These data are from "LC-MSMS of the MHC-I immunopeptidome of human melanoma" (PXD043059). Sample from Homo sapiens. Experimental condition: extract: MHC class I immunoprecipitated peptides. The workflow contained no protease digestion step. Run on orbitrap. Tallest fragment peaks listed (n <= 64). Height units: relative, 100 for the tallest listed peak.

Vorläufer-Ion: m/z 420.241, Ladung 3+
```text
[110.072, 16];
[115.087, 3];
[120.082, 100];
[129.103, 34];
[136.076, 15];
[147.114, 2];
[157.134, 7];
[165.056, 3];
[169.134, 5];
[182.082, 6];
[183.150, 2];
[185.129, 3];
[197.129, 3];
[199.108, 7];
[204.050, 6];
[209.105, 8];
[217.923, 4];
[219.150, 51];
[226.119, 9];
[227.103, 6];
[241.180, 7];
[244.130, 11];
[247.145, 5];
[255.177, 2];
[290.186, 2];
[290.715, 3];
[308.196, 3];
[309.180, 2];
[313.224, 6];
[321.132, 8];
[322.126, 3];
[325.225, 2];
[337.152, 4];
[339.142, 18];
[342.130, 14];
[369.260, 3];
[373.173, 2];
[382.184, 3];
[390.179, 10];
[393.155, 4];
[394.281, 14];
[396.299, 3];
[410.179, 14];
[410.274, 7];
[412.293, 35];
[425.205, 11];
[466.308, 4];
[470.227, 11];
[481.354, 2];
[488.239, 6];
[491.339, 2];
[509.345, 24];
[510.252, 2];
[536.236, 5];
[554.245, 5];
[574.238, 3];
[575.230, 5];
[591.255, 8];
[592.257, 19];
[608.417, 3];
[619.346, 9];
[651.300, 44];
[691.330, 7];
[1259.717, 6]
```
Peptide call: ALKVPVPEDKY
Estimated confidence: 99%
Modifications: none
Explained intensity: 33%
Bonds covered: 8 of 10
Protein match: ATP synthase peripheral stalk subunit d, mitochondrial (ATP5PD, O75947)
Protein positions: 76-86
Measured neutral mass: 1257.701 Da
Fragment assignments: 182.082 y1 | 425.205 y3 | 554.245 y4 | 651.300 y5 | 185.129 b2 | 313.224 b3 | 412.293 b4 | 509.345 b5 | 255.177 b5++ | 608.417 b6 | 536.236 y4-H2O | 394.281 b4-H2O | 491.339 b5-H2O | 157.134 a2 | 481.354 a5 | 325.225 KVP internal | 342.130 PED internal | 373.173 EDK internal | 470.227 PEDK internal | 136.076 immonium Y